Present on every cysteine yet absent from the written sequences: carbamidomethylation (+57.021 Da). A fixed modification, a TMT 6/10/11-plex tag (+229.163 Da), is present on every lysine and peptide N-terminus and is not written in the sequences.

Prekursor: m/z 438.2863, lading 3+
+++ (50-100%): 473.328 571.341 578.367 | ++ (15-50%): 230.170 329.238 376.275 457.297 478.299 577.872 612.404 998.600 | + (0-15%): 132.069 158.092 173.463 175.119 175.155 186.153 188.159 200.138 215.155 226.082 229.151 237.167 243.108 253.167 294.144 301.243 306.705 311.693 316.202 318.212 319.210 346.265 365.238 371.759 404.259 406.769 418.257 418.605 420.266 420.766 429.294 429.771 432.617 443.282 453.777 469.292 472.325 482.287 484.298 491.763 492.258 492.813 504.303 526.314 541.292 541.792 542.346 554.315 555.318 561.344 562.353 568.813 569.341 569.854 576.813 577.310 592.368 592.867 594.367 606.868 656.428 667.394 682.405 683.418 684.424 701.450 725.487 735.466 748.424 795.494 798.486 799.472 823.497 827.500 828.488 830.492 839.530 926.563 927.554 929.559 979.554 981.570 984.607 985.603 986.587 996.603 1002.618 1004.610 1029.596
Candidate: VQNIRPK
Confidence: 99%
Lower-ranked matches: none in contention
PTMs: only the fixed ones
Elemental formula: C53[13C]8H107N15[15N]2O14
Share of listed intensity explained: 46%
Bonds covered: 6 of 6
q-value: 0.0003
Protein: Phosphomannomutase (PMM, O80840)
Location: 151-157
Residues the ladder does not order: none
Marked peaks:
intact tag	230.170
y2^2+	237.167
a1	301.243
y3-NH3^2+	306.705
b1	329.238
y4^2+	371.759
y1	376.275
y5-NH3^2+	420.266
b5^2+	420.766
b2	457.297
b6^2+	469.292
y2	473.328
y6-NH3^2+	484.298
y6^2+	492.813
b3-NH3	554.315
b3	571.341
y3-NH3	612.404
a4	656.428
b4-NH3	667.394
b4	684.424
y4-NH3	725.487
b5-NH3	823.497
y5-NH3	839.530
y6	984.607

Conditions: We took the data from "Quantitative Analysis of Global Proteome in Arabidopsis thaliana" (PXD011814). The material is from Arabidopsis thaliana. The sample: material: seedling. Digested with trypsin. Recorded with HCD fragmentation (instrument: Q Exactive).